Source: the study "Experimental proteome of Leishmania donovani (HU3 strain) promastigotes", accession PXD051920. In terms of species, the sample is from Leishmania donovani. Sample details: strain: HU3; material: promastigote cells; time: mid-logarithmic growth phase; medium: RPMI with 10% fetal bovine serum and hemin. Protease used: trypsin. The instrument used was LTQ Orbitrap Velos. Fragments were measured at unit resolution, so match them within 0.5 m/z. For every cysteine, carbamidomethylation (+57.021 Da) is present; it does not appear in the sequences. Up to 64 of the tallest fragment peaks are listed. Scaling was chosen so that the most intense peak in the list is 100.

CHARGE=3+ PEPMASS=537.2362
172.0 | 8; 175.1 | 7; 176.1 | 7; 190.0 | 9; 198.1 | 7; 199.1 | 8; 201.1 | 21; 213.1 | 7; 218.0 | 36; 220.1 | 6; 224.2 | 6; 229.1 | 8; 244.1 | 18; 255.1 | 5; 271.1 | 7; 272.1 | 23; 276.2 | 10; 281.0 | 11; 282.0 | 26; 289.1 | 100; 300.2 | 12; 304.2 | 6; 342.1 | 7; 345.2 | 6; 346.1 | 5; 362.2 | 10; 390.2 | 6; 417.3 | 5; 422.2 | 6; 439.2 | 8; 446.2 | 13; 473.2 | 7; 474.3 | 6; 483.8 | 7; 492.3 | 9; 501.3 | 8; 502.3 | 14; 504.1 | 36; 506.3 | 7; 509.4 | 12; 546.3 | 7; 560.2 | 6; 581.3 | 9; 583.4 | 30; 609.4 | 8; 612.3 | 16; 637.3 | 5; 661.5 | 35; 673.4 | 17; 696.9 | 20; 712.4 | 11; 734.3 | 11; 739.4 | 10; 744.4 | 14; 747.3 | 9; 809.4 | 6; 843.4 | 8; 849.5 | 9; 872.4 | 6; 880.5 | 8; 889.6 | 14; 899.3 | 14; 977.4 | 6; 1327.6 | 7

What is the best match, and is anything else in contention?
1) CGAPDEMHEHTGLR 0.99

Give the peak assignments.
y1 175.1
y3 345.2
y4 446.2
y5 583.4
y6 712.4
y7 849.5
y11 2+ 661.5
y12 2+ 696.9
b2 218.0
b3 289.1
b5 501.3
y9-H2O 2+ 546.3
b2-NH3 201.1
b3-NH3 272.1
a2 190.0
a5 473.2

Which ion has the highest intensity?
m/z 289.1 corresponds to b3, i.e. the first 3 residues (CGA), charge 1+.

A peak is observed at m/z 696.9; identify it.
m/z 696.9 corresponds to y12 2+, i.e. the last 12 residues (APDEMHEHTGLR), charge 2+.

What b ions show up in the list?
b2, b3 and b5.

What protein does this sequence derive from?
Mitochondrial processing peptidase alpha subunit, putative (LDBPK_130760, A0A3Q8IBQ6), residues 381 to 394 (shared; other genes: 2).